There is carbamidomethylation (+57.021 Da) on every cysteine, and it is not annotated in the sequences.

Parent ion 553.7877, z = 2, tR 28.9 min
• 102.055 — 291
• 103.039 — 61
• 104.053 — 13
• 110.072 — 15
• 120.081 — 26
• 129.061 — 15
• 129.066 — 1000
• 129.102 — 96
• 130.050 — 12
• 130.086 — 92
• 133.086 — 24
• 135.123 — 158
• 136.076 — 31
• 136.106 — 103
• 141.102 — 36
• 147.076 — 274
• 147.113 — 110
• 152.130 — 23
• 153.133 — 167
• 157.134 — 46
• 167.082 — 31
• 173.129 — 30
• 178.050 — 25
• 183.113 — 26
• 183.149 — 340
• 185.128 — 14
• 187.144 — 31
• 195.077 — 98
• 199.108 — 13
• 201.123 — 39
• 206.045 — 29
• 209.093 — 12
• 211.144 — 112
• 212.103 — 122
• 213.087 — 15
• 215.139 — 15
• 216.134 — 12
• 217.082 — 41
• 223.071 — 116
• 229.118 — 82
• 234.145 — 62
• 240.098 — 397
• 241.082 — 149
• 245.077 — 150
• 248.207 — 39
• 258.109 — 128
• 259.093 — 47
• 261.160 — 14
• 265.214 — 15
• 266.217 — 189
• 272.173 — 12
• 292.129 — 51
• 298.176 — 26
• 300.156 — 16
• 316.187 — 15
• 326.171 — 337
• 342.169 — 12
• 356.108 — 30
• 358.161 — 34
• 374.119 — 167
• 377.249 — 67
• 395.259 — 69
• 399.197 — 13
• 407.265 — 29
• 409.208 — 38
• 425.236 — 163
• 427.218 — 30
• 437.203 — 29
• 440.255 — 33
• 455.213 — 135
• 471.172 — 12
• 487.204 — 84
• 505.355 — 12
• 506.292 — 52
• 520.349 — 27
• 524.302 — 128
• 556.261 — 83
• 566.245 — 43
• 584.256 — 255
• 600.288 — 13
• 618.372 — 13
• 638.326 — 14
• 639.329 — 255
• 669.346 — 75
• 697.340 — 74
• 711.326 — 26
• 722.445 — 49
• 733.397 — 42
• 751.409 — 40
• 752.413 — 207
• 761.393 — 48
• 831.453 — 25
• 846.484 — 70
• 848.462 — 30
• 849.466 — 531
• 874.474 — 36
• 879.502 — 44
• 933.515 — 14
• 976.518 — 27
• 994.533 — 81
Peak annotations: y1 +K[+6.0201] at 153.133 | y2 +L at 266.217 | y3 +E at 395.259 | y4 +E at 524.302 | y5 +D at 639.329 | y6 +L at 752.413 | y7 +P at 849.466 | y7^2 at 425.236 | b2 +EQ at 258.109 | y1-H2O at 135.123 | y1-NH3 at 136.106 | y2-H2O at 248.207 | y3-H2O at 377.249 | y4-H2O at 506.292 | y7-H2O at 831.453 | b2-H2O at 240.098 | b2-NH3 at 241.082 | b5-NH3 at 566.245 | a1 at 102.055 | PLD internal at 326.171 | DEE-H2O internal at 356.108 | LDE internal at 358.161 | DEE internal at 374.119 | PLDE internal at 455.213 | LDEE internal at 487.204 | PLDEE internal at 584.256 | PLDEEL internal at 697.340
First choice: EQPLDEELK[+6.0201] (confident, 99%)
Modifications: a heavy SILAC label on K9
Formula: C41[13C]6H77N11O19
Calculated mass: 1105.5598 Da
Precursor mass error: +0.9 ppm
Bond coverage: 7 of 8
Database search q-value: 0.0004
Neutral mass: 1105.561 Da
Order taken from the database: E1-Q2

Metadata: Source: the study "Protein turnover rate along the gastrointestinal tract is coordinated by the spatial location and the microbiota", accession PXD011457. The sample comes from Mus musculus. Conditions of this sample: treatment: germ-free. Enzyme used for proteolysis: trypsin. Fragmentation mode: HCD.